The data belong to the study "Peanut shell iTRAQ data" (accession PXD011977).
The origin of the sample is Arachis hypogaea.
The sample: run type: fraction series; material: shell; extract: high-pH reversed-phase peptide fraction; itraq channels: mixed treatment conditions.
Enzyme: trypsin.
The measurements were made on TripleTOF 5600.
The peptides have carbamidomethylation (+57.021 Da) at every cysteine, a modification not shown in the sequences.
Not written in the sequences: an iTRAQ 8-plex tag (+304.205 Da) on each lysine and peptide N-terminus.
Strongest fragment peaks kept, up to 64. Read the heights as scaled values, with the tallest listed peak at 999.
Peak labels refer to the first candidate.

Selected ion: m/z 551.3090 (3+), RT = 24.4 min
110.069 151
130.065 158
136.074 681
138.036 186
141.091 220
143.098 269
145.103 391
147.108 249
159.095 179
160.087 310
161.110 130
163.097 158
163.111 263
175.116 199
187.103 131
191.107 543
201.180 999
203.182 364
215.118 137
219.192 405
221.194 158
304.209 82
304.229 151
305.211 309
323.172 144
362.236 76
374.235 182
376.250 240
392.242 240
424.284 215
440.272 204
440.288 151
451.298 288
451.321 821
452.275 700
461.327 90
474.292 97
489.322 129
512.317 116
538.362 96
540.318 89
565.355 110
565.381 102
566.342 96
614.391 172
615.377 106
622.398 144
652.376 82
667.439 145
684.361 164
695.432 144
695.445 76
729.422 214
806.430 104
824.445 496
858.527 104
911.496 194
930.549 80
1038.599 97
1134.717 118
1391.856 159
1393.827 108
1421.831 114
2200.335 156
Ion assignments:
451.321 → y1
452.275 → b1
136.074 → immonium Y
824.445 → b5
424.284 → a1
729.422 → y3
614.391 → y2
622.398 → b3
565.355 → b2
806.430 → b5-H2O
Top candidate: FLGSDVDYK 99%
PTMs: only the fixed ones | Chemical formula: C62[13C]14H118N16[15N]2O22 | Precursor error: -1.6 ppm | Backbone bonds with an ion: 7 of 8 | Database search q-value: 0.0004 | Observed mass: 1650.905 Da